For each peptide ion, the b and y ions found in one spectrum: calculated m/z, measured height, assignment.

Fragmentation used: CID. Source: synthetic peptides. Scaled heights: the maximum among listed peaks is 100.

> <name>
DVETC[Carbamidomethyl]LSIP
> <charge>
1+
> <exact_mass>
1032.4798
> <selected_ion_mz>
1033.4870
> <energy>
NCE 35
ion at 316.187, 1 y3+;
ion at 445.193, 1 b4+;
ion at 589.301, 1 y5+;
ion at 605.224, 1 b5+;
ion at 690.349, 1 y6+;
ion at 718.308, 2 b6+;
ion at 805.340, 3 b7+;
ion at 819.392, 1 y7+;
ion at 918.424, 100 b8+;
ion at 918.460, 100 y8+

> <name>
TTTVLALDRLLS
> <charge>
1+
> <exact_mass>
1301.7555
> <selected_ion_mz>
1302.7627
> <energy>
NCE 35
ion at 403.219, 1 b4+;
ion at 488.319, 65 y4+;
ion at 516.303, 1 b5+;
ion at 587.340, 3 b6+;
ion at 603.346, 3 y5+;
ion at 700.424, 2 b7+;
ion at 716.430, 4 y6+;
ion at 787.467, 7 y7+;
ion at 815.451, 3 b8+;
ion at 900.551, 7 y8+;
ion at 971.552, 47 b9+;
ion at 999.620, 6 y9+;
ion at 1084.636, 21 b10+;
ion at 1100.667, 7 y10+;
ion at 1197.720, 100 b11+;
ion at 1201.715, 5 y11+

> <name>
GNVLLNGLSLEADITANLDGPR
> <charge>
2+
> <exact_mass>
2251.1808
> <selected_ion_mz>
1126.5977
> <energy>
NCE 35
ion at 329.193, 14 y3+;
ion at 384.224, 3 b4+;
ion at 444.220, 15 y4+;
ion at 497.308, 3 b5+;
ion at 557.304, 10 y5+;
ion at 571.794, 1 y11++;
ion at 611.351, 12 b6+;
ion at 636.315, 1 y12++;
ion at 668.373, 8 b7+;
ion at 671.347, 44 y6+;
ion at 742.384, 44 y7+;
ion at 781.457, 9 b8+;
ion at 792.915, 3 y15++;
ion at 821.426, 2 y16++;
ion at 843.432, 96 y8+;
ion at 868.489, 11 b9+;
ion at 878.447, 4 y17++;
ion at 934.989, 13 y18++;
ion at 956.516, 58 y9+;
ion at 981.573, 16 b10+;
ion at 991.531, 11 y19++;
ion at 1041.066, 8 y20++;
ion at 1071.543, 52 y10+;
ion at 1110.615, 31 b11+;
ion at 1142.580, 91 y11+;
ion at 1181.652, 11 b12+;
ion at 1271.623, 100 y12+;
ion at 1296.679, 30 b13+;
ion at 1384.707, 48 y13+;
ion at 1409.763, 24 b14+;
ion at 1471.739, 76 y14+;
ion at 1510.811, 6 b15+;
ion at 1581.848, 19 b16+;
ion at 1584.823, 11 y15+;
ion at 1641.844, 41 y16+;
ion at 1695.891, 2 b17+;
ion at 1755.887, 24 y17+;
ion at 1808.975, 10 b18+;
ion at 1868.971, 6 y18+;
ion at 1924.002, 14 b19+;
ion at 1981.024, 1 b20+;
ion at 1982.055, 1 y19+

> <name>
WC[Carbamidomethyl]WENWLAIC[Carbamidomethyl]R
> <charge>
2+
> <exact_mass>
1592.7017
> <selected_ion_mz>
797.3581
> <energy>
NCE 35
ion at 335.150, 49 y2+;
ion at 347.117, 24 b2+;
ion at 409.721, 1 y6++;
ion at 448.234, 46 y3+;
ion at 466.742, 1 y7++;
ion at 519.271, 94 y4+;
ion at 531.263, 1 y8++;
ion at 533.197, 8 b3+;
ion at 624.303, 4 y9++;
ion at 632.355, 57 y5+;
ion at 704.318, 6 y10++;
ion at 776.282, 8 b5+;
ion at 818.434, 21 y6+;
ion at 932.477, 33 y7+;
ion at 962.361, 16 b6+;
ion at 1061.520, 29 y8+;
ion at 1075.445, 24 b7+;
ion at 1146.483, 16 b8+;
ion at 1247.599, 100 y9+;
ion at 1259.567, 24 b9+;
ion at 1407.630, 3 y10+;
ion at 1419.597, 5 b10+

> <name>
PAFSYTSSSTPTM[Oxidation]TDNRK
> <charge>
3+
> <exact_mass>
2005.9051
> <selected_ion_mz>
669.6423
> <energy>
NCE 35
ion at 209.132, 1 y3++;
ion at 303.214, 1 y2+;
ion at 316.166, 12 b3+;
ion at 317.169, 2 y5++;
ion at 390.687, 3 y6++;
ion at 403.198, 8 b4+;
ion at 417.257, 16 y3+;
ion at 441.211, 2 y7++;
ion at 489.737, 28 y8++;
ion at 532.284, 4 y4+;
ion at 540.261, 8 y9++;
ion at 566.261, 12 b5+;
ion at 583.777, 13 y10++;
ion at 627.293, 23 y11++;
ion at 633.331, 14 y5+;
ion at 721.333, 100 y13++;
ion at 754.341, 4 b7+;
ion at 780.367, 6 y6+;
ion at 802.865, 87 y14++;
ion at 841.373, 3 b8+;
ion at 881.415, 5 y7+;
ion at 928.405, 2 b9+;
ion at 978.467, 24 y8+;
ion at 1029.452, 3 b10+;
ion at 1079.515, 3 y9+;
ion at 1126.505, 1 b11+;
ion at 1166.547, 2 y10+;
ion at 1227.553, 1 b12+;
ion at 1253.579, 1 y11+;
ion at 1340.611, 1 y12+;
ion at 1441.659, 1 y13+;
ion at 1475.636, 1 b14+;
ion at 1590.663, 1 b15+;
ion at 1604.722, 1 y14+

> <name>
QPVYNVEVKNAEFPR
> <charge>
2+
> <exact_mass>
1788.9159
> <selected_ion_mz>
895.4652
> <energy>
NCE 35
ion at 272.172, 13 y2+;
ion at 325.187, 5 b3+;
ion at 419.240, 62 y3+;
ion at 431.233, 2 y7++;
ion at 480.767, 2 y8++;
ion at 488.250, 6 b4+;
ion at 529.287, 7 b9++;
ion at 545.288, 6 y9++;
ion at 548.283, 16 y4+;
ion at 586.309, 11 b10++;
ion at 602.293, 5 b5+;
ion at 619.320, 19 y5+;
ion at 651.844, 15 y11++;
ion at 686.349, 7 b12++;
ion at 701.362, 11 b6+;
ion at 733.363, 100 y6+;
ion at 733.375, 100 y12++;
ion at 782.910, 36 y13++;
ion at 808.409, 4 b14++;
ion at 830.404, 26 b7+;
ion at 831.436, 70 y14++;
ion at 861.458, 61 y7+;
ion at 929.473, 11 b8+;
ion at 960.526, 63 y8+;
ion at 1057.568, 6 b9+;
ion at 1089.569, 96 y9+;
ion at 1171.611, 9 b10+;
ion at 1188.637, 24 y10+;
ion at 1242.648, 4 b11+;
ion at 1302.680, 15 y11+;
ion at 1371.690, 20 b12+;
ion at 1465.743, 16 y12+;
ion at 1518.759, 3 b13+;
ion at 1564.812, 8 y13+;
ion at 1615.812, 8 b14+;
ion at 1661.865, 2 y14+

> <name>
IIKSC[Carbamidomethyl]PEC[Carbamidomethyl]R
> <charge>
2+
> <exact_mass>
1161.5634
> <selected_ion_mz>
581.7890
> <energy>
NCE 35
ion at 175.119, 1 y1+;
ion at 227.175, 5 b2+;
ion at 335.150, 16 y2+;
ion at 355.270, 3 b3+;
ion at 442.302, 8 b4+;
ion at 464.192, 1 y3+;
ion at 468.705, 100 y7++;
ion at 494.733, 1 b8++;
ion at 525.247, 16 y8++;
ion at 561.245, 24 y4+;
ion at 602.333, 9 b5+;
ion at 699.386, 1 b6+;
ion at 721.276, 20 y5+;
ion at 808.308, 77 y6+;
ion at 828.428, 9 b7+;
ion at 936.403, 27 y7+;
ion at 988.459, 1 b8+;
ion at 1049.487, 1 y8+

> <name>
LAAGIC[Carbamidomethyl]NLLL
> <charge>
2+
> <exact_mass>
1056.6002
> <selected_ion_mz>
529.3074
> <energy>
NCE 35
ion at 185.128, 3 b2+;
ion at 245.186, 23 y2+;
ion at 256.166, 2 b3+;
ion at 313.187, 5 b4+;
ion at 358.270, 4 y3+;
ion at 426.271, 59 b5+;
ion at 472.313, 29 y4+;
ion at 586.302, 17 b6+;
ion at 632.344, 68 y5+;
ion at 700.345, 7 b7+;
ion at 745.428, 2 y6+;
ion at 802.449, 6 y7+;
ion at 813.429, 84 b8+;
ion at 873.486, 2 y8+;
ion at 926.513, 100 b9+